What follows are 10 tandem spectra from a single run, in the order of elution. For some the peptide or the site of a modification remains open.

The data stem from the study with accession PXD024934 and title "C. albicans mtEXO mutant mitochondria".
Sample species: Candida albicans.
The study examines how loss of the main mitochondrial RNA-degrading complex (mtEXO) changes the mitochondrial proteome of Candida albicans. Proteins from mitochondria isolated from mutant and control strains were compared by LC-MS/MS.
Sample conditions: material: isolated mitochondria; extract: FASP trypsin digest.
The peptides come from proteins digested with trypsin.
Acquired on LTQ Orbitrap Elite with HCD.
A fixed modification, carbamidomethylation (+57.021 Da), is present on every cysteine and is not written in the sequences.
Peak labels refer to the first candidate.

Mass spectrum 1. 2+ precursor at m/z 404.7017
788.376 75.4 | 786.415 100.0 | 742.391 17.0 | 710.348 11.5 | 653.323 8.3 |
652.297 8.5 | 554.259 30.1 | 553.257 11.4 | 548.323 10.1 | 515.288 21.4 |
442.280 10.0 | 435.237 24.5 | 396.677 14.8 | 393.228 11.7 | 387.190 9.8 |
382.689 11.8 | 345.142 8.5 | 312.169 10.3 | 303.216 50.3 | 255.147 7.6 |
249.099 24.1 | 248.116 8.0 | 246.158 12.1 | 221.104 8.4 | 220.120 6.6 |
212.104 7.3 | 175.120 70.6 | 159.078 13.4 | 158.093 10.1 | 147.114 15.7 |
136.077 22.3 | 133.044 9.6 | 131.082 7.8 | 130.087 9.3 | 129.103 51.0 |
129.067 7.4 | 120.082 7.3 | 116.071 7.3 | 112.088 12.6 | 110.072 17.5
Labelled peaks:
- 112.09: immonium R-NH3
- 158.09: y1-NH3
- 175.12: y1
- 255.15: y2-NH3
- 312.17: y3-NH3
- 442.28: y4
Match: TNELGPR with a sodium ion in place of a proton (+21.982 Da) (unlocalised)
How sure: long shot
Neutral mass: 807.389 Da

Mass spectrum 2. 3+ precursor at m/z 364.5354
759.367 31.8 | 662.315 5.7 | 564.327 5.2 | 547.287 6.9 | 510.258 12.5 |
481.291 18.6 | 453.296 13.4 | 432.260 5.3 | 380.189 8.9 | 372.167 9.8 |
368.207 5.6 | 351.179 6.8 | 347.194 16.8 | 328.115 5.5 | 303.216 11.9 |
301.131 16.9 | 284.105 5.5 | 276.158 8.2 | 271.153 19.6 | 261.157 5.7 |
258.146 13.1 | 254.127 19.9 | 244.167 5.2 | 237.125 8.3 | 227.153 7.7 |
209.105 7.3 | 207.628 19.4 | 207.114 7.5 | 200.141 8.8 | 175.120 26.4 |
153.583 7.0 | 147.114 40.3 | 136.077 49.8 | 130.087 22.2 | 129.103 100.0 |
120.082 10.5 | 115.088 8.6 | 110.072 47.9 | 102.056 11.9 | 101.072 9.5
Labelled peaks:
- 102.06: immonium E
- 129.10: y1-H2O
- 130.09: y1-NH3
- 136.08: immonium Y
- 147.11: y1
- 254.13: b2-NH3
- 258.15: y2-H2O
- 271.15: b2
- 276.16: y2
- 347.19: y3
- 351.18: b3-NH3
- 368.21: b3
- 453.30: a4
- 481.29: b4
- 510.26: y4
- 564.33: b5-H2O
Match: NRPLTYAEK
How sure: near certain
Backbone bonds with an ion: 7 of 8; Neutral mass: 1090.584 Da

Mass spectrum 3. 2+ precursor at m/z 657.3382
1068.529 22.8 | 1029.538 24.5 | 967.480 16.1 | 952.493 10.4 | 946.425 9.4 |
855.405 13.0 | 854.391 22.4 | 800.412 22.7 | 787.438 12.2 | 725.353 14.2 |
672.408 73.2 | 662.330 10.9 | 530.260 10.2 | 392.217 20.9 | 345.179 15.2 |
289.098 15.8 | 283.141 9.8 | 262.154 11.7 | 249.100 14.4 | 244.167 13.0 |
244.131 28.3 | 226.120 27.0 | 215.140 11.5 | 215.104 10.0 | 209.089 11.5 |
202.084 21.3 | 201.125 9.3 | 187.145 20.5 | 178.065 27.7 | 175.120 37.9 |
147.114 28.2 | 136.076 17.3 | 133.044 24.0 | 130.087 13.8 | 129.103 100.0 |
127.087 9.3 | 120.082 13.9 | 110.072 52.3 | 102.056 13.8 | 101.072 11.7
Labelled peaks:
- 175.12: y1
- 215.10: b2
- 800.41: y7
Match: VDANISVNNNPR selected as M+1
How sure: long shot
Alternatives: TIM[Oxidation]TSTTTNSIK (long shot)
The evidence is split between these peptides.
Neutral mass: 1312.662 Da (M+1 peak)

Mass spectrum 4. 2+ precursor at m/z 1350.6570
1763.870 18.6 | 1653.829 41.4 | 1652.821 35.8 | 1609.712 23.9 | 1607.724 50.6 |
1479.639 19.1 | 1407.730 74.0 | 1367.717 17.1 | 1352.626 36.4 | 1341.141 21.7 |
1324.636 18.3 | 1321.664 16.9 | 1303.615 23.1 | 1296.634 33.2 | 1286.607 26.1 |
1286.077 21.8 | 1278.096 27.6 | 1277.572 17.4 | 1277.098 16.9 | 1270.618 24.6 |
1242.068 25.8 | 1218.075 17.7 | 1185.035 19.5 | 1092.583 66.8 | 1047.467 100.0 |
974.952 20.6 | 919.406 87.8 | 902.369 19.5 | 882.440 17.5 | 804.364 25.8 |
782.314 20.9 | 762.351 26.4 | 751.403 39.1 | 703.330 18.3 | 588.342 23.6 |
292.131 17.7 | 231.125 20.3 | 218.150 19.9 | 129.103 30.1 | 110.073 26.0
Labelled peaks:
- 110.07: immonium H
- 129.10: y1-H2O
- 218.15: y2
- 292.13: internal YQ
- 588.34: y5
- 703.33: b6
- 751.40: y6
- 762.35: internal PLMYQE
- 804.36: b7
- 882.44: y7
- 902.37: b8-NH3
- 919.41: b8
- 974.95: b17++
- 1047.47: b9
- 1092.58: y9
- 1185.04: b20++
- 1277.10: b22++
- 1277.57: y22-NH3++
- 1286.08: y22++
- 1321.66: y11
- 1341.14: precursor-H2O++
- 1479.64: b13
- 1607.72: b14
- 1652.82: y14
- 1653.83: y14 isotope
- 1763.87: y15-NH3
Match: KHGHNETDQPSFTQPLMYQEIAK selected as M+1
How sure: near certain
Backbone bonds with an ion: 14 of 22; Neutral mass: 2699.299 Da (M+1 peak)

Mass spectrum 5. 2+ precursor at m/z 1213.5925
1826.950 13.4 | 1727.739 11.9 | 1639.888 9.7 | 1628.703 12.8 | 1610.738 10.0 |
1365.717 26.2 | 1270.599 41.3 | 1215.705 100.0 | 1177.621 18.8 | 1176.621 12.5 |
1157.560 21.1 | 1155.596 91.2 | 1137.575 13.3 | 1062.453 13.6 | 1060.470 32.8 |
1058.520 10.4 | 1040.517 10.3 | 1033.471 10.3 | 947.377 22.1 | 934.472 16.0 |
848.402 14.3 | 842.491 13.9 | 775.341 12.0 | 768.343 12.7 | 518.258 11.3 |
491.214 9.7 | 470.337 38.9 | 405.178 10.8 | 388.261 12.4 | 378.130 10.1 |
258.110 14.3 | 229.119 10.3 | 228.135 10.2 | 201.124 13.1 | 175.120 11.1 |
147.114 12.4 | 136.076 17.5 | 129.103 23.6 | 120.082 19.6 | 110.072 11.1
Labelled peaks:
- 129.10: y1-H2O
- 147.11: y1
- 388.26: y3
- 775.34: b7
- 848.40: y7
- 947.38: b9
- 1040.52: y9-H2O
- 1058.52: y9
- 1060.47: b10
- 1137.58: y10-H2O
- 1155.60: y10
- 1270.60: b12
- 1365.72: y12
Match: KMGDDDLGDIPIPPISDEELQK selected as M+1
How sure: very likely
Backbone bonds with an ion: 8 of 21; Neutral mass: 2425.170 Da (M+1 peak)

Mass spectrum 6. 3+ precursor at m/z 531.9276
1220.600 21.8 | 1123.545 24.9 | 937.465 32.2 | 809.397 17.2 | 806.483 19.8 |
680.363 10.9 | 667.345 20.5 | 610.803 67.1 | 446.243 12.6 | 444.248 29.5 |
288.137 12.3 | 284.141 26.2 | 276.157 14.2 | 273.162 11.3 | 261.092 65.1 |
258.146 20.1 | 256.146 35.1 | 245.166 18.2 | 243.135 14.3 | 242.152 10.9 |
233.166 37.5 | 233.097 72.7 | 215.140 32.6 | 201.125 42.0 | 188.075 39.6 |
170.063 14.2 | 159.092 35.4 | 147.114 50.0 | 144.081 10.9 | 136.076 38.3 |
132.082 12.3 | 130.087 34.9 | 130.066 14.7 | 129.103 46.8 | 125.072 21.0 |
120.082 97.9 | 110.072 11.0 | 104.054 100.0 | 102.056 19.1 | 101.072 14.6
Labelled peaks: none made
Match: not identified
Neutral mass: 1592.761 Da

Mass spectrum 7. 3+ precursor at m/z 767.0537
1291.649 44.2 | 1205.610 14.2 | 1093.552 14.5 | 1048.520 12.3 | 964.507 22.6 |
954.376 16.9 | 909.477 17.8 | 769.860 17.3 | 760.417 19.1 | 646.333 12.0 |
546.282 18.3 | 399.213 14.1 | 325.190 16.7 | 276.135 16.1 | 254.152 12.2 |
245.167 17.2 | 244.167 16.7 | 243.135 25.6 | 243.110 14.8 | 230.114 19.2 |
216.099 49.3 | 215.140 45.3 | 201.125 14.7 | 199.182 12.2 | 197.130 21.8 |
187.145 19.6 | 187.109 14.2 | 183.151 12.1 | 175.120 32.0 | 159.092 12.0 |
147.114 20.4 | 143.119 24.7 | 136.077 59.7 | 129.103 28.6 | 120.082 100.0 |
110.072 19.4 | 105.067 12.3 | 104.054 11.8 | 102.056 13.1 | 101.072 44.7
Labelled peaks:
- 101.07: immonium Q
- 102.06: immonium E
- 110.07: immonium H
- 120.08: immonium F
- 175.12: y1
- 187.15: a2
- 197.13: b2-H2O
- 215.14: b2
- 230.11: internal TQ
- 243.11: internal QN
- 276.14: internal QF
- 325.19: b3-H2O
- 399.21: y3
- 546.28: y4
- 646.33: y11++
- 760.42: y6
- 964.51: y8
- 1093.55: y9
- 1205.61: b10
- 1291.65: y11
Match: ITQFFQNQPTEGFTLFSHR selected as M+1
How sure: very likely
Backbone bonds with an ion: 8 of 18; Neutral mass: 2298.139 Da (M+1 peak)

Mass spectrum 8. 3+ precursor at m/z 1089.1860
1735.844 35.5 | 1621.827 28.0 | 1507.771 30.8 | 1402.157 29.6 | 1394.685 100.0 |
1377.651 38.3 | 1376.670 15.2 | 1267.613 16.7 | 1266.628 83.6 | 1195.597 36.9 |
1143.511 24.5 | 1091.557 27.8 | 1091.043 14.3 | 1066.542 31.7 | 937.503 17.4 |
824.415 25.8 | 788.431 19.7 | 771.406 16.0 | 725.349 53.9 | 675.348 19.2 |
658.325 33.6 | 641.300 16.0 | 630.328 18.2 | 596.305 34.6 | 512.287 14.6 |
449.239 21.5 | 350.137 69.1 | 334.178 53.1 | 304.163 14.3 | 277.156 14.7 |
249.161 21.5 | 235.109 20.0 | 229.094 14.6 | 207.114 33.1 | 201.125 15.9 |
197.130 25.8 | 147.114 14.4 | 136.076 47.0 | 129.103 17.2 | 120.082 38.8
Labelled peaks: none made
Match: none found
Neutral mass: 3264.536 Da

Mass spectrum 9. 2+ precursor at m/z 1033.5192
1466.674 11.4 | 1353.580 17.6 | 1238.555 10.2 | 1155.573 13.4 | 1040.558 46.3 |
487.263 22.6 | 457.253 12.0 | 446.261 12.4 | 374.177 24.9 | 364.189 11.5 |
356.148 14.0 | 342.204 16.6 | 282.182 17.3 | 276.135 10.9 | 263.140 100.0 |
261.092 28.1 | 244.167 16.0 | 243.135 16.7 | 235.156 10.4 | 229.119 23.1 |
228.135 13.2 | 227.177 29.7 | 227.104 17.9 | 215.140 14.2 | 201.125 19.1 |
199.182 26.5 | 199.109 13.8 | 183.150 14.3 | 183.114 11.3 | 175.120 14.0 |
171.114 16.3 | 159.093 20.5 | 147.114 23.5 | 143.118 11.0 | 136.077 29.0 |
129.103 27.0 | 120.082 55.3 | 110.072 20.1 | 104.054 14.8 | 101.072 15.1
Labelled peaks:
- 104.05: immonium M
- 120.08: immonium F
- 129.10: y1-H2O
- 147.11: y1
- 199.18: a2
- 227.18: b2
- 342.20: internal LID
- 374.18: internal LME
- 487.26: b4
- 1238.56: y11
- 1353.58: y12
- 1466.67: y13
Match: ILMELIDTNN[Deamidated]GDIEEAFK
How sure: long shot
Alternatives: ILMELIDTN[Deamidated]NGDIEEAFK (long shot)
Neutral mass: 2065.024 Da

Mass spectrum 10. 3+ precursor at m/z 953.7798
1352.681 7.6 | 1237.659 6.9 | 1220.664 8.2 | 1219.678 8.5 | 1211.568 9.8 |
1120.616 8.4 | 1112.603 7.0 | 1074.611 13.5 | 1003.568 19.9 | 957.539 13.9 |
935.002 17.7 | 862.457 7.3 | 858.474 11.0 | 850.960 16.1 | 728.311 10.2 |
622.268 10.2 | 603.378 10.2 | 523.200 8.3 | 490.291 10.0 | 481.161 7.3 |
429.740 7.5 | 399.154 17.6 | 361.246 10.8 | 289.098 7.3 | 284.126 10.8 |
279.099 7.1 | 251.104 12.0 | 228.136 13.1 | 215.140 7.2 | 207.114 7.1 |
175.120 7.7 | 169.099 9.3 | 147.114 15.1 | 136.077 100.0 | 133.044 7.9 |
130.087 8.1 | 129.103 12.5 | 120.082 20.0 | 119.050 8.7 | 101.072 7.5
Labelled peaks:
- 101.07: immonium Q
- 120.08: immonium F
- 129.10: y1-H2O
- 130.09: y1-NH3
- 133.04: immonium C(cam)
- 136.08: immonium Y
- 147.11: y1
- 207.11: a2
- 215.14: internal TL
- 228.14: internal QV
- 251.10: internal DY-CO
- 279.10: internal DY
- 289.10: internal CQ
- 361.25: y3
- 481.16: internal SDYD
- 490.29: y4
- 523.20: b4
- 603.38: y5
- 622.27: b5
- 1003.57: y9
- 1074.61: y10
- 1219.68: y11-H2O
- 1220.66: y11-NH3
- 1237.66: y11
Match: FSCQVYNELSDYDYASDVVLETLK selected as M+1
How sure: very likely
Backbone bonds with an ion: 9 of 23; Neutral mass: 2858.318 Da (M+1 peak)